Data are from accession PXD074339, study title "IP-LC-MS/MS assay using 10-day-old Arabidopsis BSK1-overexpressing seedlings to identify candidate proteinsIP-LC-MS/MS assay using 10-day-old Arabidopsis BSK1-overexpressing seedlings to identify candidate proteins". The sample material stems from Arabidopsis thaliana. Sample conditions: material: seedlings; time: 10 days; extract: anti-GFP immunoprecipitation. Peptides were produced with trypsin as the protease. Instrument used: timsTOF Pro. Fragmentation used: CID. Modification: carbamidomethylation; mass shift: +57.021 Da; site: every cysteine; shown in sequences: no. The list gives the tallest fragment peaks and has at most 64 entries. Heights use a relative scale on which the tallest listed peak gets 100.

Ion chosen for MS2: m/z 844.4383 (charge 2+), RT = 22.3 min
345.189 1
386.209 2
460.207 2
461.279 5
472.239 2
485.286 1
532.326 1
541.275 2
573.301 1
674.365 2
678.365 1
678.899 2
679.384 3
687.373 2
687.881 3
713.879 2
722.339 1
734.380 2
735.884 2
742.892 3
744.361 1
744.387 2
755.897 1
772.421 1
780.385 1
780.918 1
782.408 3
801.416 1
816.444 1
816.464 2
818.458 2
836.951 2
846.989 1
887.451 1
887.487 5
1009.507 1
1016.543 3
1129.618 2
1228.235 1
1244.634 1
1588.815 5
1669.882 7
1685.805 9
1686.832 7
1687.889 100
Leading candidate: VTDKDLEAHFAKEGK (prob. 90%)
Modifications: none | Elemental formula: C74H118N20O25 | Error: +2.6 ppm | Share of listed intensity explained: 69% | Bonds covered: 11 of 14 | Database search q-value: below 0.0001 | Neutral mass: 1686.862 Da | Order taken from the database: D3-K4, F10-A11, G14-K15
Labelled peaks:
345.189 1 ?
386.209 2 ?
460.207 2 ?
461.279 5 y4
472.239 2 ?
485.286 1 ?
532.326 1 ?
541.275 2 b5-H2O
573.301 1 ?
674.365 2 ?
678.365 1 b12++
678.899 2 ?
679.384 3 y6
687.373 2 ?
687.881 3 ?
713.879 2 ?
722.339 1 ?
734.380 2 b13-NH3++
735.884 2 y13-NH3++
742.892 3 b13++
744.361 1 ?
744.387 2 y13++
755.897 1 ?
772.421 1 ?
780.385 1 ?
780.918 1 ?
782.408 3 ?
801.416 1 b7
816.444 1 y7
816.464 2 ?
818.458 2 ?
836.951 2 ?
846.989 1 ?
887.451 1 ?
887.487 5 y8
1009.507 1 b9
1016.543 3 y9
1129.618 2 y10
1228.235 1 ?
1244.634 1 y11
1588.815 5 y14
1669.882 7 ?
1685.805 9 ?
1686.832 7 ?
1687.889 100 precursor